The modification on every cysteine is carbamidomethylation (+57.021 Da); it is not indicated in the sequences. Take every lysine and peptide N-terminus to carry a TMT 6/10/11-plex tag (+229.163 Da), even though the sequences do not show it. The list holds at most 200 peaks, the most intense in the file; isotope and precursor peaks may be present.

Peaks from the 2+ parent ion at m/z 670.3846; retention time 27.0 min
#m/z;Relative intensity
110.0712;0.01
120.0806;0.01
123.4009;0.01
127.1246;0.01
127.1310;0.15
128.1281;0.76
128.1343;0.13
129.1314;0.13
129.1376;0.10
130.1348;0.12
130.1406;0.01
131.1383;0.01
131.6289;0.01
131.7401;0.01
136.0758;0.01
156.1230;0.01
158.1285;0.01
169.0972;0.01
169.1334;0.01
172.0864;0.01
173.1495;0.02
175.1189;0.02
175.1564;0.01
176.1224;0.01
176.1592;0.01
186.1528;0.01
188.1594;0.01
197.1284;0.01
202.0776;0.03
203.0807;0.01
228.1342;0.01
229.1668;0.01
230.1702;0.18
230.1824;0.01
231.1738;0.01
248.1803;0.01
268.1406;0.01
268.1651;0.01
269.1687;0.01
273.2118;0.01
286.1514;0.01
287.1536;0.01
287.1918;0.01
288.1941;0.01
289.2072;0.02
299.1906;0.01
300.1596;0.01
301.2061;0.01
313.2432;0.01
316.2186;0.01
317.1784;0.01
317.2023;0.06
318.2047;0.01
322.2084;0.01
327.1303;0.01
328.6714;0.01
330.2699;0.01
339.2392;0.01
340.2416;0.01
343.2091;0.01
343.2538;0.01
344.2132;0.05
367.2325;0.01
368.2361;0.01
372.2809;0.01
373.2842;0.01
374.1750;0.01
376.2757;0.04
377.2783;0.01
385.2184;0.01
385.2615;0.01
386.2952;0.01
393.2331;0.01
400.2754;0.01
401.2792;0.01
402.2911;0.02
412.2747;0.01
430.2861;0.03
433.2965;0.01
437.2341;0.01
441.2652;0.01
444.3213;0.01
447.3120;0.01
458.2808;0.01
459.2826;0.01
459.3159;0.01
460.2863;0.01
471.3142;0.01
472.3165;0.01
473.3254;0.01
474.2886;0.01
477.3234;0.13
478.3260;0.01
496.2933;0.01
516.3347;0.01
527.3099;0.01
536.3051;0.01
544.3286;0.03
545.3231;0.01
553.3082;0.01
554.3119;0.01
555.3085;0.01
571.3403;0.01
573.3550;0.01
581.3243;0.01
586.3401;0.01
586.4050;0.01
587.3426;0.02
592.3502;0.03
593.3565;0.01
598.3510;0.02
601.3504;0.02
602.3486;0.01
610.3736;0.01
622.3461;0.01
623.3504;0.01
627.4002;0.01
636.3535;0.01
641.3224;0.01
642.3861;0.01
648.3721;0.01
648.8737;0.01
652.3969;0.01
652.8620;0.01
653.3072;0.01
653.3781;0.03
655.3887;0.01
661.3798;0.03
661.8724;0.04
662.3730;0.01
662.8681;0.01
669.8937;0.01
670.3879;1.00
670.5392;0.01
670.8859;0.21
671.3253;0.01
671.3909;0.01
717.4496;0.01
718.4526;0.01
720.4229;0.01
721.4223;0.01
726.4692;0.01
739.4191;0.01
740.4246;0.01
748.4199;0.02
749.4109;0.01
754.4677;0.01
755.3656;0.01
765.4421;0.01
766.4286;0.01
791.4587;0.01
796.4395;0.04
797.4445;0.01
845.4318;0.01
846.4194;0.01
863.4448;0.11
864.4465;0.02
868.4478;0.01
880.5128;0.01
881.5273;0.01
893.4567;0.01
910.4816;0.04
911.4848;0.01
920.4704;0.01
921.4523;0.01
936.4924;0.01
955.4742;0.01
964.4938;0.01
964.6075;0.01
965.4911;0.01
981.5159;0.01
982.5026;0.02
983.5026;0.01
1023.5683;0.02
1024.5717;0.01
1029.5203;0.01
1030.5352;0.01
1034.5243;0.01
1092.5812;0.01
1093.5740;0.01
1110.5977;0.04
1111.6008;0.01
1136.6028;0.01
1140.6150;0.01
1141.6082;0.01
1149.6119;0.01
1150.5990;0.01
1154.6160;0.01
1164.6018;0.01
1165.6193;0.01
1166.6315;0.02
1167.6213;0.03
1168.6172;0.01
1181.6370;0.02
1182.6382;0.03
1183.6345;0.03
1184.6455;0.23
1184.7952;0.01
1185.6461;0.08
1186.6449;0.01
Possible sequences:
#1 SLNGFDTK, secure, 99%
Formula: C54[13C]8H100N12[15N]2O18
Theoretical neutral mass: 1338.7549 Da
Error: -0.2 ppm
Explained intensity: 74%
Cleavages seen: 7 of 7
Termini: one end was not made by the enzyme
Identified fragments:
- p 2+, 670.3879
- reporter ion, 128.1281
- p 2+ isotope, 670.8859
- whole tag, 230.1702
- reporter ion, 127.1310
- reporter ion, 128.1343
- y2, 477.3234
- reporter ion, 129.1314
- reporter ion, 130.1348
- b6, 863.4448
- reporter ion, 129.1376
- b1, 317.2023
- y1, 376.2757
- p-NH3 2+, 661.8724
- y5, 796.4395
- y6, 910.4816
- p-H2O 2+, 661.3798
- b3, 544.3286
- b2, 430.2861
- y3, 592.3502
- y7, 1023.5683
- b4, 601.3504
- a2, 402.2911
- b6 isotope, 864.4465
- b5, 748.4199
- a1, 289.2072
- a5, 720.4229
- y4, 739.4191
- b7, 964.4938
- whole tag isotope, 231.1738
- p 2+ 2nd isotope, 671.3909
- p-NH3 2+ isotope, 662.3730
- reporter ion, 131.1383
- y2 isotope, 478.3260
- reporter ion, 130.1406
- y6-NH3, 893.4567
- b6-NH3, 846.4194
- a3, 516.3347
- y5 isotope, 797.4445
- y7 isotope, 1024.5717
- y6 isotope, 911.4848
- imm(F), 120.0806
- y1 isotope, 377.2783
- b1 isotope, 318.2047
- b2-H2O, 412.2747
- a7, 936.4924
- b6-H2O, 845.4318
- b7 isotope, 965.4911
- a4, 573.3550
- a5 isotope, 721.4223
- reporter ion, 127.1246
- b4 isotope, 602.3486
- y3 isotope, 593.3565
- y2-H2O, 459.3159
- y4 isotope, 740.4246

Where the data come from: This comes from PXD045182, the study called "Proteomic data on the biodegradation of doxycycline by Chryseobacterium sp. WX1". Species: Chryseobacterium sp. P567. Recorded for this sample: strain: WX1; material: cells; time: 24 h; medium: doxycycline degradation medium. Digestion enzyme: trypsin. Fragment spectra were generated by HCD and measured on Orbitrap Exploris 480.